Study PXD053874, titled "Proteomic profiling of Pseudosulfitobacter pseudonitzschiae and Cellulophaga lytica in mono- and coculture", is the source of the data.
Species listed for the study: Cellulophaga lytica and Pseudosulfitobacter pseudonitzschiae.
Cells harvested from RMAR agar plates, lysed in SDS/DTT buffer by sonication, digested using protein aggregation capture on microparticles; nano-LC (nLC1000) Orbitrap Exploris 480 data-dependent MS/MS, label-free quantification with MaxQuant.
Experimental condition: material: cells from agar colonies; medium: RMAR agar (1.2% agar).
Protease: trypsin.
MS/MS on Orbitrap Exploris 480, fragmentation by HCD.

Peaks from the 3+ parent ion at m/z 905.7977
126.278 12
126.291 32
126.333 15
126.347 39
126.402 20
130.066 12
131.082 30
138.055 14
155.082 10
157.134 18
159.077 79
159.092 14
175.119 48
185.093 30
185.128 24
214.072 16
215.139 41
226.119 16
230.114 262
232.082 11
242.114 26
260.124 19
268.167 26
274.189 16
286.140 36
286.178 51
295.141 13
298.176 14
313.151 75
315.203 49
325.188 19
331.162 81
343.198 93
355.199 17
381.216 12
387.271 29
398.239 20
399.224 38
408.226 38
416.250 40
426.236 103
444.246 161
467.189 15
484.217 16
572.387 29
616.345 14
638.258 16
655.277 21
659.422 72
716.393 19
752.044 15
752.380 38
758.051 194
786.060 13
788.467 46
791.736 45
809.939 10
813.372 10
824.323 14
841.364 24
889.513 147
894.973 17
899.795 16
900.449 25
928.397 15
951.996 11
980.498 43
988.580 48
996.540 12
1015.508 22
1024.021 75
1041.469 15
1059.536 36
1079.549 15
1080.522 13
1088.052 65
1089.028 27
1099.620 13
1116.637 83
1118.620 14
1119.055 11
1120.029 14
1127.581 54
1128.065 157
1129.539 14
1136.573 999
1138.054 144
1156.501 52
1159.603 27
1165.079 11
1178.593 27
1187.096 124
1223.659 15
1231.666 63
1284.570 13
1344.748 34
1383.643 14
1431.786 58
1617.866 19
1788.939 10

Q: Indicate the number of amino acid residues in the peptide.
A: Number of residues: 27.

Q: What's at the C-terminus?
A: Arginine, i.e. R.

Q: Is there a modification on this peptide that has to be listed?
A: Negative.

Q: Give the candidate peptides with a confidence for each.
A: SAALTPGASGNGNWSLDQVTESGKLVR (secure)

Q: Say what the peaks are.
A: 175.119 = y1, 274.189 = y2, 387.271 = y3, 572.387 = y5, 659.422 = y6, 788.467 = y7, 889.513 = y8, 988.580 = y9, 1116.637 = y10, 1231.666 = y11, 616.345 = y11++, 1344.748 = y12, 1431.786 = y13, 716.393 = y13++, 1617.866 = y14, 1788.939 = y16, 894.973 = y16++, 951.996 = y17++, 980.498 = y18++, 1024.021 = y19++, 1059.536 = y20++, 1088.052 = y21++, 1136.573 = y22++, 1187.096 = y23++, 159.077 = b2, 230.114 = b3, 343.198 = b4, 444.246 = b5, 1099.620 = y10-NH3, 1015.508 = y19-NH3++, 1079.549 = y21-NH3++, 1127.581 = y22-H2O++, 1128.065 = y22-NH3++, 1178.593 = y23-NH3++, 325.188 = b4-H2O, 426.236 = b5-H2O, 1080.522 = b13-H2O, 131.082 = a2, 315.203 = a4, 416.250 = a5, 899.795 = prec-H2O+++, 155.082 = int(PG), 157.134 = int(AL-CO), 185.128 = int(AL), 215.139 = int(LT), 226.119 = int(PGA), 268.167 = int(ALT-H2O), 286.178 = int(ALT), 313.151 = int(PGAS), 484.217 = int(PGASGN), 159.092 = imm(W)

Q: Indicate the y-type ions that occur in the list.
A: y1, y2, y3, y5, y6, y7, y8, y9, y10, y11, y12, y13, y14, y16, y17, y18, y19, y20, y21, y22 and y23.

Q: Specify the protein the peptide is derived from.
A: Cellulase (Celly_0269, F0RH66, Cellulophaga lytica), residues 322 to 348.

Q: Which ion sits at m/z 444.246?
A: For m/z 444.246, the assignment is b5: the first 5 residues (SAALT), charge 1+.

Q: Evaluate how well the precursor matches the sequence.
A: Compared with the calculated m/z (905.7947), the error amounts to +3.3 ppm.